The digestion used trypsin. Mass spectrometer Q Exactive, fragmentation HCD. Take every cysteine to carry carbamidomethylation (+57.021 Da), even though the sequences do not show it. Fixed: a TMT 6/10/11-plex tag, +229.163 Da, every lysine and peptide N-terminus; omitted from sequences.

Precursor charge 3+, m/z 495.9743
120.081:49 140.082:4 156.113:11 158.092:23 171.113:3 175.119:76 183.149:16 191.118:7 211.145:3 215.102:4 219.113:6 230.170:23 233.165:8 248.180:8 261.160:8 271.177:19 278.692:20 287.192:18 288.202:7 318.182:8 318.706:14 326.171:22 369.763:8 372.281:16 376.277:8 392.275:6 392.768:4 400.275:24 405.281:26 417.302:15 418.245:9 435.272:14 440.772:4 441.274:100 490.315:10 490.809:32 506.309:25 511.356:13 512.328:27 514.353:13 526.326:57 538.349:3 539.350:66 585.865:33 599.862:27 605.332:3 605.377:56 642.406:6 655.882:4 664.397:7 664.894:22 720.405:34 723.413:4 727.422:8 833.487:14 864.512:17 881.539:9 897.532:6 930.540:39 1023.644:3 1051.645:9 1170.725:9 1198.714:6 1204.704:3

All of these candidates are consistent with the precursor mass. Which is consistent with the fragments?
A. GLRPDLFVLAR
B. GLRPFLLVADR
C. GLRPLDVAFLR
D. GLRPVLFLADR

Pick C, GLRPLDVAFLR.

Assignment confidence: secure, 99%
Assignments: {"120.08": "F immonium", "158.09": "y1-NH3", "171.11": "int. VA", "175.12": "y1", "183.15": "int. PL-CO", "191.12": "int. AF-CO", "211.15": "int. PL", "215.10": "int. DV", "219.11": "int. AF", "230.17": "whole tag", "233.17": "int. FL-CO", "261.16": "int. FL", "271.18": "y2-NH3", "278.69": "b3++", "287.19": "b1", "288.20": "y2", "318.18": "int. VAF", "318.71": "b4-NH3++", "326.17": "int. PLD", "372.28": "a2", "400.28": "b2", "418.25": "y3-NH3", "435.27": "y3", "441.27": "b6++", "490.81": "b7++", "506.31": "y4", "526.33": "b8++", "539.35": "b3-NH3", "599.86": "b9++", "605.38": "y5", "720.41": "y6", "833.49": "y7", "864.51": "b6-NH3", "881.54": "b6", "930.54": "y8", "1051.65": "b8", "1170.73": "a9", "1198.71": "b9"}